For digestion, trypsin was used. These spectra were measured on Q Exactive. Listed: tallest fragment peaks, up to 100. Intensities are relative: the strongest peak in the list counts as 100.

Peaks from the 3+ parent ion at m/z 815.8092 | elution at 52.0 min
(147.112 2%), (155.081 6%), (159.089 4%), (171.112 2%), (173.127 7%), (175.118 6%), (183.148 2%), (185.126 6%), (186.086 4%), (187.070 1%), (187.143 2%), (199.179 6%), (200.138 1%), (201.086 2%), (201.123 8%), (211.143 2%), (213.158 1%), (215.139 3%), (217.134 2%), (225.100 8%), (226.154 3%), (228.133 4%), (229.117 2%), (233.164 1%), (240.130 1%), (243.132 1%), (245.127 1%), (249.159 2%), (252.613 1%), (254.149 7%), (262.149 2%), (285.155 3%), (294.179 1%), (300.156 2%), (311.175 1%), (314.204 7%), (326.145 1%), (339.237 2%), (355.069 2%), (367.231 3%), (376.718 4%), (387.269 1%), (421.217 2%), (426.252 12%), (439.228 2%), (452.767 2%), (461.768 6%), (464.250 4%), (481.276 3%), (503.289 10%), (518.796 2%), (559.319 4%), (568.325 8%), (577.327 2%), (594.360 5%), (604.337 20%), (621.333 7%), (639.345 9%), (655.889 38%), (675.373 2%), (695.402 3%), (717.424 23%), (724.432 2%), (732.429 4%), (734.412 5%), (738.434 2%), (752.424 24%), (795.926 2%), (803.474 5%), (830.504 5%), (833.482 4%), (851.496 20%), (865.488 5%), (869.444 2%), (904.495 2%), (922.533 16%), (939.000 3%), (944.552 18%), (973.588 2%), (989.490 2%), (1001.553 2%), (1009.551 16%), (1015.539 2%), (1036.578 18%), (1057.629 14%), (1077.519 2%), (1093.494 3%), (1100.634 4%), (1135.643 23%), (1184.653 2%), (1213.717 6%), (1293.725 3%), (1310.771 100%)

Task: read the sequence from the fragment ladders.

Precursor record: m/z 815.8092 | charge 3+ | neutral mass 2444.406 Da.

Beginning at water plus a proton (19.018), read the y ions from the C-terminus:
y1 175.118: +156.100 = R
y2 262.149: +87.031 = S
y(n) 503.289: +241.140 = a gap consistent with L/I + Q
y(n) 604.337: +101.048 = T
y(n) 717.424: +113.087 = L/I
y(n) 830.504: +113.080 = L/I
y(n) 944.552: +114.048 = N
y(n) 1057.629: +113.077 = L/I
y(n) 1213.717: +156.088 = a gap consistent with R, or G + V
y(n) 1310.771: +97.054 = P
Remaining mass between the last y ion and MH+: 1134.64 = residues left unassigned

Here is the b series, read from the N-terminus and starting from a proton (1.007):
b2 225.100: +224.093 = a gap consistent with H + S
b3 326.145: +101.045 = T
b4 439.228: +113.083 = L/I
b6 639.345: +200.117 = a gap consistent with L/I + S, or T + V
b7 752.424: +113.079 = L/I
b8 851.496: +99.072 = V
b9 922.533: +71.037 = A
b10 1036.578: +114.045 = N
b11 1135.643: +99.065 = V

These steps get as far as <gap 224.093>TL<gap 200.117>LVANVP<gap 156.088>LNLLT<gap 241.140>SR, leaving the gaps open. Each L may be isoleucine.

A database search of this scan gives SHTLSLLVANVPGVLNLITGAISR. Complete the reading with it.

SH weighs 224.091, for the gap of 224.093.
SL weighs 200.116, for the gap of 200.117.
GV weighs 156.090, for the gap of 156.088.
GAI weighs 241.143, for the gap of 241.140.
Peptide mass: 2444.411 Da (calculated).

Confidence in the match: 0.99
Fragment ions: internal PG at 155.081, internal VA at 171.112, internal LS-CO at 173.127, y1 at 175.118, internal AI at 185.126, internal AN at 186.086, internal TL-CO at 187.143, internal LN-CO at 200.138, internal LS at 201.123, internal LV at 213.158, internal TL at 215.139, b2 at 225.100, internal LN at 228.133, y2-NH3 at 245.127, internal VPG at 254.149, y2 at 262.149, internal VAN at 285.155, b6-H2O++ at 311.175, internal LSL at 314.204, b3 at 326.145, internal PGVL at 367.231, b7++ at 376.718, b4-H2O at 421.217, b8++ at 426.252, b4 at 439.228, b9-H2O++ at 452.767, b9++ at 461.768, internal PGVLN at 481.276, y5 at 503.289, b10++ at 518.796, b11-H2O++ at 559.319, b11++ at 568.325, internal PGVLNL at 594.360, y6 at 604.337, b6-H2O at 621.333, b6 at 639.345, y13++ at 655.889, y7 at 717.424, a7 at 724.432, b7-H2O at 734.412, b7 at 752.424, y8 at 830.504, b8-H2O at 833.482, b8 at 851.496, b9 at 922.533, y9 at 944.552, b10 at 1036.578, y10 at 1057.629, b11 at 1135.643, y12 at 1213.717, y13 at 1310.771